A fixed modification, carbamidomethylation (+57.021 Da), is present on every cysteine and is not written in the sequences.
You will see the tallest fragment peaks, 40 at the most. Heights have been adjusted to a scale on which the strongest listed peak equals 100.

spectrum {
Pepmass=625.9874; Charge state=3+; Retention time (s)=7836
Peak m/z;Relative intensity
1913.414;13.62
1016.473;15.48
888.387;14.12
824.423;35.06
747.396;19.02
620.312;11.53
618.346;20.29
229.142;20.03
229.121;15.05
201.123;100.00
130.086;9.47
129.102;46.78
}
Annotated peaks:
ion	m/z
y6	618.346
y7	747.396
y14++	824.423
b2	229.121
b7	888.387
b8	1016.473
y1-H2O	129.102
y1-NH3	130.086
a2	201.123
parent-NH3+++	620.312
Best candidate: DICDRLDKLEAELTGK, probability 90%
Mods: only the fixed ones
Formula: C78H134N22O29S
Monoisotopic mass: 1874.9408 Da
Mass error: -0.2 ppm
Backbone bonds with an ion: 5 of 15
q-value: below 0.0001
Organism: Caenorhabditis elegans
Observed mass: 1874.940 Da
Order not fixed by the main ion series: D1-I2, C3-D7, A11-K16

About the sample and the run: The sample was obtained from Caenorhabditis elegans. Sample details: material: whole animals, neuronal proteins labelled by TurboID; genotype: pan-neuronal pkc-1(A160E) gain of function; pan-neuronal TurboID; time: young adult; extract: streptavidin-enriched proteins, total peptides. Proteolysis: trypsin. Instrument: Q Exactive HF; fragmentation: HCD.